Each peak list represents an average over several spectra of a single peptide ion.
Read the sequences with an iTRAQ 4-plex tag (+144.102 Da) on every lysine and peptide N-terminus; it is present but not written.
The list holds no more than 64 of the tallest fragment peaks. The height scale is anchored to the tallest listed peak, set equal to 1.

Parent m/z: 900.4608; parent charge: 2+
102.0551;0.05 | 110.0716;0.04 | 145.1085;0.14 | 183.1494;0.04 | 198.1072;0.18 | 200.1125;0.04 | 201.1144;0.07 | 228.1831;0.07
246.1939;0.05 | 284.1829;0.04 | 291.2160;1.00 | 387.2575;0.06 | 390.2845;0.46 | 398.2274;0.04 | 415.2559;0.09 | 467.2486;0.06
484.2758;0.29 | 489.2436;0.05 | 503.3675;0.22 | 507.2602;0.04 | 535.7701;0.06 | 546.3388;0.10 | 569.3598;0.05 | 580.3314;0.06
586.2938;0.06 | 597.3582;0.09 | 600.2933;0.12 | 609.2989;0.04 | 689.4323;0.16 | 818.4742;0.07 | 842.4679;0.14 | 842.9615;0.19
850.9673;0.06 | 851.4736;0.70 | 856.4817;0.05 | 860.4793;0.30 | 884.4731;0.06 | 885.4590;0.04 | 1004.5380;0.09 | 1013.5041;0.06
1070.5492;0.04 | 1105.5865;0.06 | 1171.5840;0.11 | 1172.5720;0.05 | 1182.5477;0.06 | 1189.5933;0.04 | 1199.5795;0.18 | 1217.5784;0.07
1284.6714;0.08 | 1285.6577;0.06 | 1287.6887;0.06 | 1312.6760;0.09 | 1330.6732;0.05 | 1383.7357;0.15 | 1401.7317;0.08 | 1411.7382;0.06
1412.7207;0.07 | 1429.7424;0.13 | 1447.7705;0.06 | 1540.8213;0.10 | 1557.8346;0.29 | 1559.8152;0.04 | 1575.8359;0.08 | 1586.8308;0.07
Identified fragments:
  291.2160 y1
  390.2845 y2
  503.3675 y3
  689.4323 y5
  818.4742 y6
  1004.5380 y8
  1105.5865 y9
  415.2559 b2
  1287.6887 y11-H3PO4
  1401.7317 y12-H3PO4
  398.2274 b2-NH3
  484.2758 b3-H3PO4
  597.3582 b4-H3PO4
  884.4731 b7-H3PO4
  507.2602 b8-H3PO4(2+)
  535.7701 b9-H3PO4(2+)
  1199.5795 b10-H3PO4
  600.2933 b10-H3PO4(2+)
  1411.7382 b12-H3PO4
  387.2575 a2
  851.4736 precursor-H3PO4(2+)
  102.0551 immonium E
  145.1085 cleaved tag
  1412.7207 b12-H3PO4 M+1
Leading candidate: RNS[Phospho]LTGEEGELVK
Confidence in the match: 98%
Alternative assignments: nothing close
Elemental formula: C67[13C]6H127N20[15N]2O28P
Monoisotopic mass: 1798.9070 Da
From protein: Sphingosine-1-phosphate phosphatase 1 (Sgpp1, Q9JI99)
Position in protein: 99-111

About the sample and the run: Organism of origin: Mus musculus. Ion dissociation was performed by HCD.